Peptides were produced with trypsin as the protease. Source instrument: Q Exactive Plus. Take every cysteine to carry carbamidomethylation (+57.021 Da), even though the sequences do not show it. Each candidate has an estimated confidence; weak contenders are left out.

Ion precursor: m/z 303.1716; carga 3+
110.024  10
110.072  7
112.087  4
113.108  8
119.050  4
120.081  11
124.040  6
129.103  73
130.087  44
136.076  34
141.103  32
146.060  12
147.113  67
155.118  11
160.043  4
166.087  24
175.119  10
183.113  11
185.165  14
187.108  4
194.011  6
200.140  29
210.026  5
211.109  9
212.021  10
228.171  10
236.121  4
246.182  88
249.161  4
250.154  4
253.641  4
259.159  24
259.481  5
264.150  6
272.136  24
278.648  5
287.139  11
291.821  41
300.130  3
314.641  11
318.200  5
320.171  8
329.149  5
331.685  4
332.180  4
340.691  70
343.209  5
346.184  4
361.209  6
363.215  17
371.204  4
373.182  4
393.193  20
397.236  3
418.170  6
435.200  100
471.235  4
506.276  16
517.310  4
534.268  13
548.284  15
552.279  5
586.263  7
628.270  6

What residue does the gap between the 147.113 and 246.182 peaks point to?
The spacing comes out at 99.069. That corresponds to valine (V), residue mass 99.068.

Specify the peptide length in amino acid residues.
7 residues.

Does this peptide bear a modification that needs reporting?
No modifications to list.

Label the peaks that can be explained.
mz,ion
147.113,y(1)
246.182,y(2)
361.209,y(3)
517.310,y(4)
259.159,y(4)²⁺
340.691,y(5)²⁺
397.236,y(6)²⁺
129.103,y(1)-H2O
130.087,y(1)-NH3
228.171,y(2)-H2O
250.154,y(4)-H2O²⁺
331.685,y(5)-H2O²⁺
332.180,y(5)-NH3²⁺
211.109,b(2)-NH3
200.140,a(2)
371.204,int(RDV)
435.200,int(YRD)
534.268,int(YRDV)
548.284,int(IYRD)
112.087,R-NH3 immonium
136.076,Y immonium

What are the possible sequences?
1. NIYRDVK	0.99

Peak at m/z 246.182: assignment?
m/z 246.182 is y(2): the last 2 residues (VK), charge 1+.

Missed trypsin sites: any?
1 altogether: after R4.

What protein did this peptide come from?
PhIL1 interacting protein PIP3 (PF3D7_1430800, Q8ILF6), residues 44 to 50.

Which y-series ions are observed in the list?
y1, y2, y3, y4, y5 and y6.